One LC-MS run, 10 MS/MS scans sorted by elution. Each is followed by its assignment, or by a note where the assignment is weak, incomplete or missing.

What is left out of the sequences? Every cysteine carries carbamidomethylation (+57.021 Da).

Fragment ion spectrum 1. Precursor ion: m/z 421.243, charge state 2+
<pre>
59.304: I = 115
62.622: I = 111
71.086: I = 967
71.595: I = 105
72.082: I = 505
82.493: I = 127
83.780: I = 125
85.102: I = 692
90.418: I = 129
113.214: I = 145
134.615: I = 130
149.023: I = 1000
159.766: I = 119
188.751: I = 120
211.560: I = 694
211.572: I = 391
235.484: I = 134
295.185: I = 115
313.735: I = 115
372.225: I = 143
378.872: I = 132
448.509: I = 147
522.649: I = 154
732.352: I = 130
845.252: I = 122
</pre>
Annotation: nothing assigned
Potential peptides: none found

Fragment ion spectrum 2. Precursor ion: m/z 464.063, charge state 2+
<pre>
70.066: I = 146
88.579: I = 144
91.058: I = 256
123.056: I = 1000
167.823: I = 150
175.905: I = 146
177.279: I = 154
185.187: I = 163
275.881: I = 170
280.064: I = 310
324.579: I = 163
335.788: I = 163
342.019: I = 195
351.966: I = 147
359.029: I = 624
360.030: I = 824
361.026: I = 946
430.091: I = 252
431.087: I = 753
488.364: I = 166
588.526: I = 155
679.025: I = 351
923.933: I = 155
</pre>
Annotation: nothing assigned
Potential peptides: unassigned

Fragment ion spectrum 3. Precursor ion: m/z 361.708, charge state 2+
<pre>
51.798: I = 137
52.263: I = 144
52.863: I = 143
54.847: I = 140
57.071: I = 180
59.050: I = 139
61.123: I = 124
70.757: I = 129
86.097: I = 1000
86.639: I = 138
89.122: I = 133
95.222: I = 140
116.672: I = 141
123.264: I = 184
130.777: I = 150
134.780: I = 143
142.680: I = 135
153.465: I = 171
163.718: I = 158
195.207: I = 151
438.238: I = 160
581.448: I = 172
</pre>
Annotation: nothing assigned
Potential peptides: unassigned

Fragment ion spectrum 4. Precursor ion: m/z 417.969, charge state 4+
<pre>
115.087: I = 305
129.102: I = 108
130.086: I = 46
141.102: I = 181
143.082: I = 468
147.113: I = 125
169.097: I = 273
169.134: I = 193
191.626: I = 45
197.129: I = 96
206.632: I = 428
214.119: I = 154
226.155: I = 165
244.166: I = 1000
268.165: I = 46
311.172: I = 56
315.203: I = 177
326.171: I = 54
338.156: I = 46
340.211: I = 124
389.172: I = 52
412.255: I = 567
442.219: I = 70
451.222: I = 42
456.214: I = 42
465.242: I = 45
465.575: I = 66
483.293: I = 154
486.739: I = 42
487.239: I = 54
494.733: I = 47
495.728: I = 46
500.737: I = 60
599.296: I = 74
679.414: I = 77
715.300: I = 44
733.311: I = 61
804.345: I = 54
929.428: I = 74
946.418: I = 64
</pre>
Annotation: nothing assigned
Potential peptides: unknown

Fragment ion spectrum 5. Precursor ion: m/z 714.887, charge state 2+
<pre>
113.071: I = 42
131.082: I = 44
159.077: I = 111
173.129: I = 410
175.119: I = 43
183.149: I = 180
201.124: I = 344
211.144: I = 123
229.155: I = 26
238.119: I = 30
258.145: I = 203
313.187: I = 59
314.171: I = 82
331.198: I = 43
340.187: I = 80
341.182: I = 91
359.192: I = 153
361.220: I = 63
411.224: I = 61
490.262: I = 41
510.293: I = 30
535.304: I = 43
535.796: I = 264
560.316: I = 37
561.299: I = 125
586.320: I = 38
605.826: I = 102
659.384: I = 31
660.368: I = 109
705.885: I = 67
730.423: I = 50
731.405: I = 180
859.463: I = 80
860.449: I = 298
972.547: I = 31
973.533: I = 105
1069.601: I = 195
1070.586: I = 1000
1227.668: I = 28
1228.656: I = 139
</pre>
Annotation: nothing assigned
Potential peptides: no reliable match
Part of the spectrum fits: SLGTPIEAVAQSVR [z=2] - 175.119 y1; 201.124 b2; 258.145 b3; 359.192 b4; 361.220 y3; 560.316 y5; 659.384 y6; 730.423 y7; 859.463 y8; 972.547 y9; 1069.601 y10; 1227.668 y12

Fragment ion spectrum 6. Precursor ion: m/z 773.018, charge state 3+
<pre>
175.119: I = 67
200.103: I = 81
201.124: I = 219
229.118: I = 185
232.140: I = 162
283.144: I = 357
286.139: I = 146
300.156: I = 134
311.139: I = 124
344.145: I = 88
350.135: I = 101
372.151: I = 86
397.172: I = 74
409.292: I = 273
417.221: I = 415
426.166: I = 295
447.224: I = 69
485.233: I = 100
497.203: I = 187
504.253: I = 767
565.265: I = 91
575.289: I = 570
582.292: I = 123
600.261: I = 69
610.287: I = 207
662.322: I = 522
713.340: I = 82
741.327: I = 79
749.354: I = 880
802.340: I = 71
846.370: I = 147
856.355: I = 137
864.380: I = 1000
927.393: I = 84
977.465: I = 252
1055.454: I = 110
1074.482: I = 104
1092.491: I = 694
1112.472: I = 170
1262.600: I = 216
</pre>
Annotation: nothing assigned
Potential peptides: none found

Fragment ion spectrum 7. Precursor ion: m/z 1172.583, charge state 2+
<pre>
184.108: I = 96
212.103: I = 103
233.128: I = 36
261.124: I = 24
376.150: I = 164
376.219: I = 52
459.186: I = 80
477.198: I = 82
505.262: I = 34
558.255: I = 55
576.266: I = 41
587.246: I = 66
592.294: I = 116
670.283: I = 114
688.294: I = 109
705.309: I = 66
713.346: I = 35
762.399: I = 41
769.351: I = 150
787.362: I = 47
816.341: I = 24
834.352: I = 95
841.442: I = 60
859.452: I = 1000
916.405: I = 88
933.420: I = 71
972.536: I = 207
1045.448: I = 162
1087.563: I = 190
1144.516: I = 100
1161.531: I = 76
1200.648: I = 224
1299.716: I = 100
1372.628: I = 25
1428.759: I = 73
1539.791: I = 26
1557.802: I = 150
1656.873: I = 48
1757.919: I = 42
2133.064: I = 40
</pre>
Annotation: nothing assigned
Potential peptides: no reliable match

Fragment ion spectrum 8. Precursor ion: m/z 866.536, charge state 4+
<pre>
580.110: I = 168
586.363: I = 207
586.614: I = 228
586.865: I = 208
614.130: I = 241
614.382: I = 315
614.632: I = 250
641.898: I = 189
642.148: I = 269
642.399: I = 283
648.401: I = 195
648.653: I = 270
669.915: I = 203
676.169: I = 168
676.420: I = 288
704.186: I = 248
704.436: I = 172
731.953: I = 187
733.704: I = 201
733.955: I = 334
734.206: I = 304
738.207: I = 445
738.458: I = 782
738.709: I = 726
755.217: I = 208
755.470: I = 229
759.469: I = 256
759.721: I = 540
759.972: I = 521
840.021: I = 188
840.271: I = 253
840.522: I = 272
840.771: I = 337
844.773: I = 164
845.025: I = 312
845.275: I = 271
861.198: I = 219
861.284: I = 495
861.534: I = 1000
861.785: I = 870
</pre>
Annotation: nothing assigned
Potential peptides: none found

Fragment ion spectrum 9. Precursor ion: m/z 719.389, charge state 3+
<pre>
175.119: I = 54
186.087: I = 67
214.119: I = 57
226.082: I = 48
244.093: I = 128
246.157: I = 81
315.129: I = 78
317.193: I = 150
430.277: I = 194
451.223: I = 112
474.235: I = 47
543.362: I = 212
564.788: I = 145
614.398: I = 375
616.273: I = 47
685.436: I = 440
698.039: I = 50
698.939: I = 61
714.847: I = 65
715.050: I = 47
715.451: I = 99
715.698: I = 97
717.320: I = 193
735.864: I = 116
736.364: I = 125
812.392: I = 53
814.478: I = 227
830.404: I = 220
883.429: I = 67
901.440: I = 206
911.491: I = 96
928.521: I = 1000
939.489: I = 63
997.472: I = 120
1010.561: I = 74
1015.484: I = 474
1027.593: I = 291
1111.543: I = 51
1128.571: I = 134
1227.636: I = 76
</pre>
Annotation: nothing assigned
Potential peptides: no peptide assigned

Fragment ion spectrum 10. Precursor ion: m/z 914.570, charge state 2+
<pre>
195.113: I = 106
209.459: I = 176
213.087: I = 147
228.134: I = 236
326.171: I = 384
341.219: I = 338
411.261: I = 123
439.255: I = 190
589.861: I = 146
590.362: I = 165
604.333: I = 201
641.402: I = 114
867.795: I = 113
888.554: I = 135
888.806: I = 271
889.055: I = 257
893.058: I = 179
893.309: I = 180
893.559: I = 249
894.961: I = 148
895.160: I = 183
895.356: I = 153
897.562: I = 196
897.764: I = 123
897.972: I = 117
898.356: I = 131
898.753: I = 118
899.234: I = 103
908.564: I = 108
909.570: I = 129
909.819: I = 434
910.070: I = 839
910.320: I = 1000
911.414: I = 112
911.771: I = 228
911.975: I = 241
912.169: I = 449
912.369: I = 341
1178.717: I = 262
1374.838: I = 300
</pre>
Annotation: 228.134 b2; 341.219 b3; 589.861 y11(2+); 590.362 y11(2+) iso1; 1178.717 y11; 1374.838 y13
Potential peptides: {"NILLPVPPLGLAQEILK": "toss-up, 55%"}

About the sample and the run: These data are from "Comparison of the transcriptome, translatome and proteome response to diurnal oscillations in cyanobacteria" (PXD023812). Organism(s): Synechocystis sp. PCC 6803 substr. GT-I. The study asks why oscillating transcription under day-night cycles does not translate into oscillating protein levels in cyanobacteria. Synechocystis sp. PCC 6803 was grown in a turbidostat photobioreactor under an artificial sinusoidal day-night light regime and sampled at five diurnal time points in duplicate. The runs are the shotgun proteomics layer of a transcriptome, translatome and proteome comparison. Sample details: strain: PCC 6803 substrain GT-I; material: cells; medium: BG-11; setting: turbidostat photobioreactor, artificial day-night light regime, 7% CO2. Proteins were cut into peptides with trypsin. The instrument in this experiment was Q Exactive HF; ions were fragmented by HCD.